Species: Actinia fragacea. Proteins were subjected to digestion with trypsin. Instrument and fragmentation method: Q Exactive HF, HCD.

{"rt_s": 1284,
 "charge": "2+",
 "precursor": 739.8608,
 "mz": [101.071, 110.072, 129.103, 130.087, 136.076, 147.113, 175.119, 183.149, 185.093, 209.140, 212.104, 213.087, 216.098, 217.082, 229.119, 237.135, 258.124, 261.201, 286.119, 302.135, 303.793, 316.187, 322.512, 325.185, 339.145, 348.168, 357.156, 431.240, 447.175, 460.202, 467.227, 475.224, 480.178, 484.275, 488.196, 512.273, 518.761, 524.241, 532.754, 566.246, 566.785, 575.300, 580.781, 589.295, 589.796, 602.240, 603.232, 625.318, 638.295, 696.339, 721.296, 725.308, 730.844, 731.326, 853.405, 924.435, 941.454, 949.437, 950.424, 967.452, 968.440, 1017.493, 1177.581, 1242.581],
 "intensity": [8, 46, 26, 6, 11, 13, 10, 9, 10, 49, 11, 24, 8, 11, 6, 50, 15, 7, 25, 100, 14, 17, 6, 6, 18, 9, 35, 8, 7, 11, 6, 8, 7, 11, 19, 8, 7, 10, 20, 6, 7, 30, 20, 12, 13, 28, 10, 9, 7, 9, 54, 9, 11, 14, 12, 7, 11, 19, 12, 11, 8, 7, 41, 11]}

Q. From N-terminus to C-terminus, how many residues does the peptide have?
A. The peptide has 13 residues.

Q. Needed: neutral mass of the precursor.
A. 1477.707 Da = 2 × (m/z − 1.00728).

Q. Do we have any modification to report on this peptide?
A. Modifications to report: none.

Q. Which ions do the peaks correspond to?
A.
- 302.135: y3 +PDA
- 512.273: y5 +PL
- 1242.581: y11
- 237.135: b2 +HV
- 467.227: b4 +ET
- 725.308: b6 +EE
- 853.405: b7 +K
- 967.452: b8 +N
- 532.754: b9^2 +P
- 1177.581: b10 +L
- 589.295: b10^2
- 348.168: b3-18
- 949.437: b8-18
- 950.424: b8-17
- 475.224: b8-18^2
- 524.241: b9-17^2
- 580.781: b10-17^2
- 209.140: a2
- 730.844: precursor-18^2
- 185.093: internal PD-28
- 212.104: internal NP
- 213.087: internal PD
- 229.119: internal VE
- 325.185: internal NPL
- 110.072: imm(H)
- 589.796: b10^2+i

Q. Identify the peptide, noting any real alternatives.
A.
- HVETEEKNPLPDA	almost certain

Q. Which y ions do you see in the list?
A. y3, y5 and y11.

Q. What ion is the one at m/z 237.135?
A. The peak at m/z 237.135 is b2: the first 2 residues (HV), charge 1+.

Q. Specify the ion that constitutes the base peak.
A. The peak at m/z 302.135 comes from y3, that is, the last 3 residues (PDA), charge 1+.